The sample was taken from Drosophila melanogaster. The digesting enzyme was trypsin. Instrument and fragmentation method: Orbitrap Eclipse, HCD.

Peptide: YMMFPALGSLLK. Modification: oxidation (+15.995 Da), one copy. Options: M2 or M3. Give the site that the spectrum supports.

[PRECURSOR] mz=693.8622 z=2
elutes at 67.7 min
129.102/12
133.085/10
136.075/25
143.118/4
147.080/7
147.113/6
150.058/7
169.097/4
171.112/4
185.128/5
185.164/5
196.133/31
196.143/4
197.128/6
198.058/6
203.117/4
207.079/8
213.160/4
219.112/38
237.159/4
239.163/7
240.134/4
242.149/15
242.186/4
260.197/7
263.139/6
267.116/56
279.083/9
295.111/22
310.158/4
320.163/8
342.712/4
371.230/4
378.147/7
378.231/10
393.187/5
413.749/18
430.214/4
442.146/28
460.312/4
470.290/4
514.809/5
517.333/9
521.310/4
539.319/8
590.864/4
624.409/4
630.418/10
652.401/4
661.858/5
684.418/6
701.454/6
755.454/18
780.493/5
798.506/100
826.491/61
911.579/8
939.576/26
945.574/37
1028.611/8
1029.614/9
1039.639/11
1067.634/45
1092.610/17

b2 at 295.111 and y10 at 1092.610: consistent with M3, not with M2. Modified at M3: YMM[Oxidation]FPALGSLLK.

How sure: 99%
Annotated peaks: y1-H2O (129.102) | immonium Y (136.075) | LG-CO internal (143.118) | y1 (147.113) | PA internal (169.097) | LG internal (171.112) | AL internal (185.128) | ALG internal (242.149) | y2-H2O (242.186) | y2 (260.197) | a2 (267.116) | MM[Oxidation] internal (279.083) | b2 (295.111) | LGSL internal (371.230) | b3-CH4SO (378.147) | b3 (442.146) | y4 (460.312) | y5 (517.333) | PALGSL internal (539.319) | y6 (630.418) | p-CH4SO(2+) (661.858) | y7 (701.454) | y8-H2O (780.493) | y8 (798.506) | y9 (945.574) | y10-CH4SO (1028.611) | y10-CH4SO+i (1029.614) | y10 (1092.610)